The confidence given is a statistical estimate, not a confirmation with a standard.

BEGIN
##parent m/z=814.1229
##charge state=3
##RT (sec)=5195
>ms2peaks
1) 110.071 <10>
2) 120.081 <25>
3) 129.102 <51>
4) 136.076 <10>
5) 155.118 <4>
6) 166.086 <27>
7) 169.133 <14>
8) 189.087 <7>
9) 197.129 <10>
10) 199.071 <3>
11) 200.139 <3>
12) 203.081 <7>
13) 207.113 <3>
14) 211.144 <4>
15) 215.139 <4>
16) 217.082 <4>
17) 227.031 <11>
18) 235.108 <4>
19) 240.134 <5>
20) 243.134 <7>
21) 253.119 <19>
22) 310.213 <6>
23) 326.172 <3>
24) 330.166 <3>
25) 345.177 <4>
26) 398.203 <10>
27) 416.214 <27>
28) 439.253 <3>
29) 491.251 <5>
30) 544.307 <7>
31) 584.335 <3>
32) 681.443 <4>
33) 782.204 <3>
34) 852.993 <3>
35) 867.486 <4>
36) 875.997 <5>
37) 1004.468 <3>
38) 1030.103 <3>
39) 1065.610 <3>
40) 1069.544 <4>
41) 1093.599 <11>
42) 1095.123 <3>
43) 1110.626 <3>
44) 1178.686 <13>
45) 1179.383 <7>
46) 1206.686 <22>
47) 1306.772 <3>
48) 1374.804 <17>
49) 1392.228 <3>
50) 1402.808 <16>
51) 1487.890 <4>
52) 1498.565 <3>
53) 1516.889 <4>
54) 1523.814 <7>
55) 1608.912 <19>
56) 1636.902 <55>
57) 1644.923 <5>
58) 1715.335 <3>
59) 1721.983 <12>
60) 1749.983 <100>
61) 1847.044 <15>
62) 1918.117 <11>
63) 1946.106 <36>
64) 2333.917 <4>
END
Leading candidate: SEKAKPALEDLRQGLLPVLESF, probability 99%
Molecular formula: C110H182N28O34
Precursor error: +3.9 ppm
Share of listed intensity explained: 64%
Bonds covered: 13 of 21
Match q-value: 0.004
Assigned peaks:
immonium F	120.081
y1	166.086
int. PV-CO	169.133
a2	189.087
int. PV	197.129
b2-H2O	199.071
int. KA	200.139
int. LP	211.144
int. LE-CO	215.139
b2	217.082
y2-H2O	235.108
int. LE	243.134
y2	253.119
int. LPV	310.213
int. LES	330.166
b3	345.177
b4-H2O	398.203
b4	416.214
int. PVLE	439.253
b5	544.307
b19 2+	1030.103
b10	1069.544
b14	1523.814
a15	1608.912
b15	1636.902
a16	1721.983
b16	1749.983
b17	1847.044
a18	1918.117
b18	1946.106

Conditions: The origin of the sample is Homo sapiens. Sample conditions: material: lung tumor tissue; clinical group: non-small cell lung carcinoma; extract: MHC class I immunoprecipitation (W6/32), eluted peptides. Was there a digestion step? No, the peptides were measured without protease treatment. Run on orbitrap.